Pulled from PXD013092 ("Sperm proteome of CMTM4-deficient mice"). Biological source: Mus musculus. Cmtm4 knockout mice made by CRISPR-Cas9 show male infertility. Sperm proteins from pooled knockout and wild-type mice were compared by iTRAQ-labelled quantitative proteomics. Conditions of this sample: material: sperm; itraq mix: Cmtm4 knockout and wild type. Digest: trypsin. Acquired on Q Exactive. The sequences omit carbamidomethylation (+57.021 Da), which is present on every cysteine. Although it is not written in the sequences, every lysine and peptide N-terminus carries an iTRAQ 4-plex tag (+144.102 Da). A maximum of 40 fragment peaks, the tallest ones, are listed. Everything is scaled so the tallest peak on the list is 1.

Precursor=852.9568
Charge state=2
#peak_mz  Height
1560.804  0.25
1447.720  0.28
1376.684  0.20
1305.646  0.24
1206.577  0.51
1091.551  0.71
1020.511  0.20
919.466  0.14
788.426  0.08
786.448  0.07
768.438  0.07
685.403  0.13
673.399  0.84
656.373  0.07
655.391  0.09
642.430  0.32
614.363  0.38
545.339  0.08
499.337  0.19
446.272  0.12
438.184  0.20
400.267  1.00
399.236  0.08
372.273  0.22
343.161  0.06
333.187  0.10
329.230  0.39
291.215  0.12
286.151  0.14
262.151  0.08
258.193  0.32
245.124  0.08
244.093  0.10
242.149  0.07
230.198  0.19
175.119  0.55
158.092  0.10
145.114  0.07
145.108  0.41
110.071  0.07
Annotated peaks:
ion	m/z
y1	175.119
y2	262.151
y3	333.187
y4	446.272
y5	545.339
y6	673.399
y7	788.426
y8	919.466
y9	1020.511
y10	1091.551
y11	1206.577
y12	1305.646
y13	1376.684
y14	1447.720
b1	258.193
b2	329.230
b3	400.267
b4	499.337
b5	614.363
b6	685.403
b7	786.448
y1-NH3	158.092
y2-NH3	245.124
y6-H2O	655.391
y6-NH3	656.373
b7-H2O	768.438
a1	230.198
a3	372.273
internal AAV	242.149
internal N(+0.98)Q	244.093
internal N(+0.98)QV	343.161
cleaved tag	145.108
Putative peptide: LAAVDATMN(+0.98)QVLASR
How sure: high, 99%
Precursor mass error: -0.4 ppm
Intensity explained: 87%
Bond coverage: 14 of 14
Order taken from the database: none